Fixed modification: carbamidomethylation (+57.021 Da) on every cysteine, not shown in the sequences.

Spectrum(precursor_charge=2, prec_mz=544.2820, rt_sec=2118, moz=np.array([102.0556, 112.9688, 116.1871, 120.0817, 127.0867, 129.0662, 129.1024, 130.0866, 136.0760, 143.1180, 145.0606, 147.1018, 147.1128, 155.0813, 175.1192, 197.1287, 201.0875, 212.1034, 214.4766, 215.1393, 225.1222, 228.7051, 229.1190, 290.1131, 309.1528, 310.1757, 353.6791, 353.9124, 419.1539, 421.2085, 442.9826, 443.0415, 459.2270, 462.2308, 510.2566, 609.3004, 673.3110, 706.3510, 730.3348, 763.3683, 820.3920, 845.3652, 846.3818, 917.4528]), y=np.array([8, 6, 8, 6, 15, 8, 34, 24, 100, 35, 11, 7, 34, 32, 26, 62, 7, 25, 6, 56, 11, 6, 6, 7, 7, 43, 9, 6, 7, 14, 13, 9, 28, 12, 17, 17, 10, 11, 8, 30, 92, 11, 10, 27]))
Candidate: VAPGGPFSAER
Estimated confidence: 99%
Mods: none
Theoretical neutral mass: 1086.5458 Da
Error: +3.3 ppm
Matched intensity: 36%
Bond coverage: 7 of 10
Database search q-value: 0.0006
Source protein: ABC transmembrane type-1 domain-containing protein (HMPREF9195_01267, A0AA87NQT2)
Explained peaks: 175.12 y1, 462.23 y4, 609.30 y5, 706.35 y6, 353.68 y6^2+, 763.37 y7, 820.39 y8, 917.45 y9, 459.23 y9^2+, 143.12 a2, 212.10 internal PGG, 309.15 internal PGGP, 102.06 immonium E, 120.08 immonium F

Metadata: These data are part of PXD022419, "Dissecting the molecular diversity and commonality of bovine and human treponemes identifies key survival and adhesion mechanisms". Sample conditions: material: cell pellet. Digestion: trypsin. Instrument of acquisition: Q Exactive.